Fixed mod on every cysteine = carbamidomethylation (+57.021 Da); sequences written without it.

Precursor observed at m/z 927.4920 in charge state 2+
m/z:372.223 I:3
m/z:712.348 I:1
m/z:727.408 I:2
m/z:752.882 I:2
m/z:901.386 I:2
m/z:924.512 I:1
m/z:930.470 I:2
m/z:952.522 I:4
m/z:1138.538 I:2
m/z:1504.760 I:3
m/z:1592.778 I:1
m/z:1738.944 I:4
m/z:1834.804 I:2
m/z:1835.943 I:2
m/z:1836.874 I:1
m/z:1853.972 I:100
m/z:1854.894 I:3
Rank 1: DERPFIATPPVSATPQK (prob. 0.90)
Modifications: none | Formula: C83H132N22O26 | Calculated monoisotopic mass: 1852.9683 Da | Mass error: +0.6 ppm | Intensity explained: 83% | Cleavages seen: 4 of 16
Explained peaks:
372.223	y3
727.408	y14^2
924.512	y9
930.470	b8
1738.944	y16
1853.972	prec

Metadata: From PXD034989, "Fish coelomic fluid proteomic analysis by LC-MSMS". Digestion of the proteins employed trypsin. MS instrument: timsTOF Pro.